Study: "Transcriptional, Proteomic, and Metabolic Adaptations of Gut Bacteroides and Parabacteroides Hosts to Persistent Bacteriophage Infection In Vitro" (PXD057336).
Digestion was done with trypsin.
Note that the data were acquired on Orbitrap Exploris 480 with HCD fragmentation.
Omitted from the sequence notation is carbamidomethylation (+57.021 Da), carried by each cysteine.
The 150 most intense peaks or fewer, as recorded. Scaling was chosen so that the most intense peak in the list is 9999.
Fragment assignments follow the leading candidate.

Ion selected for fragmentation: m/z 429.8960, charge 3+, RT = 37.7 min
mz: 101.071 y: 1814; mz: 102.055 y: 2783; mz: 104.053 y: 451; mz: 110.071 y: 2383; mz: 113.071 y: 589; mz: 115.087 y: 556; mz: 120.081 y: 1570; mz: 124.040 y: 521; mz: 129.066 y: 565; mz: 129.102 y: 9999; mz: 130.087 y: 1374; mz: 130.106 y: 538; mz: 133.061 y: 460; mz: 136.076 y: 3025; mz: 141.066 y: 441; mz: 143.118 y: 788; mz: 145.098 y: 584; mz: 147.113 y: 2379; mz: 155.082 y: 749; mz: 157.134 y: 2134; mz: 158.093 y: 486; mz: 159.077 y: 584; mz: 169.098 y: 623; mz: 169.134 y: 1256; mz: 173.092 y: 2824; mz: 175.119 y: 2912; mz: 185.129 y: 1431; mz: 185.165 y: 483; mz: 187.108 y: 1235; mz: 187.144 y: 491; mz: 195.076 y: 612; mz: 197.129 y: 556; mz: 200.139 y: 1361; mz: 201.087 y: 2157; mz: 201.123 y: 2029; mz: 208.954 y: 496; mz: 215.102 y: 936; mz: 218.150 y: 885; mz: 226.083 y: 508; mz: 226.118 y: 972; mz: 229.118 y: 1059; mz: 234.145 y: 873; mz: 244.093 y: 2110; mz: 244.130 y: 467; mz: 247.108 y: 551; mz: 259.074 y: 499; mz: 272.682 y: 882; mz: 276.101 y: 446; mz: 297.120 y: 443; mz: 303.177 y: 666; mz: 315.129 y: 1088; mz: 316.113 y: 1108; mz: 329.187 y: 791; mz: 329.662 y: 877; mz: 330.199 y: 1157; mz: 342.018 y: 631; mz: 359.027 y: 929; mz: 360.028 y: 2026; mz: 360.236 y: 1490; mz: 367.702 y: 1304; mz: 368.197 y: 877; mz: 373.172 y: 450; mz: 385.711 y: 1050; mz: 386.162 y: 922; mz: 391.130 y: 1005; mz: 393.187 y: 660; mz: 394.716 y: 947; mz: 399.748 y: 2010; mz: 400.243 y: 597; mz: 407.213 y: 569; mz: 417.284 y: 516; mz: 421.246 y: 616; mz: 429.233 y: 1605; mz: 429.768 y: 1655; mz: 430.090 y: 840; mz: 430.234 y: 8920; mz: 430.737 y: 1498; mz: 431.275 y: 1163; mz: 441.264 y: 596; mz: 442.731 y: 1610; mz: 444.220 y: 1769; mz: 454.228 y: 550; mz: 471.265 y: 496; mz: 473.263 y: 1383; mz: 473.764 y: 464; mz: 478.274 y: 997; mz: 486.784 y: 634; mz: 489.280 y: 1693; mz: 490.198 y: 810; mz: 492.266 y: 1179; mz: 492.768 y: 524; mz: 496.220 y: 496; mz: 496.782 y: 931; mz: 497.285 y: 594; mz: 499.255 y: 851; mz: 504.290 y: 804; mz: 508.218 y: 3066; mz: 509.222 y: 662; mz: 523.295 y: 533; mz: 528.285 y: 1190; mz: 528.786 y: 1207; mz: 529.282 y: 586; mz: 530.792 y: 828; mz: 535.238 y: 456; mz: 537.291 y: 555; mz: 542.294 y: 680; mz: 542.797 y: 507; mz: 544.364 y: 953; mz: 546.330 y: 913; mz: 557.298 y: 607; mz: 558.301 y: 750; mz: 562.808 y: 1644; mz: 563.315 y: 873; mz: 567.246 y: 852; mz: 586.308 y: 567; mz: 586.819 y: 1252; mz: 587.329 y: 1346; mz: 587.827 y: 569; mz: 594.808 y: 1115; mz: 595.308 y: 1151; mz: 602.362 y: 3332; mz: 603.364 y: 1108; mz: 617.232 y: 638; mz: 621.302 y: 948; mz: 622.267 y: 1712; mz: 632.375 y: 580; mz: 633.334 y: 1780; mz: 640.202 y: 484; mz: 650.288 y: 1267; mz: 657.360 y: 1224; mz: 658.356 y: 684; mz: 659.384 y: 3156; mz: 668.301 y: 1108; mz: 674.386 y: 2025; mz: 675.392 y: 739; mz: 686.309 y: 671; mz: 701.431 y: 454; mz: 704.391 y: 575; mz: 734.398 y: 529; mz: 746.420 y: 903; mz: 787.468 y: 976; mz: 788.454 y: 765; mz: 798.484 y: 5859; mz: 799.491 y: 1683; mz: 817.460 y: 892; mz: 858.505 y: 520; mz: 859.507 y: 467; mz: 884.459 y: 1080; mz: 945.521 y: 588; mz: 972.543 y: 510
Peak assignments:
| m/z | ion |
|---|---|
| 101.071 | imm(Q) |
| 102.055 | imm(E) |
| 104.053 | imm(M) |
| 158.093 | y(1)-17 |
| 175.119 | y(1) |
| 187.108 | a(2) |
| 215.102 | b(2) |
| 360.236 | y(3) |
| 399.748 | y(7)^2+ |
| 441.264 | y(8)-64^2+ |
| 471.265 | y(4)-18 |
| 473.263 | y(8)^2+ |
| 473.764 | y(8)^2+ isotope |
| 489.280 | y(4) |
| 490.198 | b(4) |
| 528.285 | y(9)-18^2+ |
| 528.786 | y(9)-18^2+ isotope |
| 537.291 | y(9)^2+ |
| 562.808 | y(10)-64^2+ |
| 594.808 | y(10)^2+ |
| 595.308 | y(10)^2+ isotope |
| 602.362 | y(5) |
| 603.364 | y(5) isotope |
| 701.431 | y(6) |
| 798.484 | y(7) |
| 799.491 | y(7) isotope |
| 945.521 | y(8) |
Assignment: VDQM(+15.99)PVLEGKR (confidence 99%)
Modified residues: oxidation on M4
Elemental formula: C54H94N16O18S
Calculated mass: 1286.6653 Da
Matched intensity: 22%
Order not fixed by the main ion series: G9-K10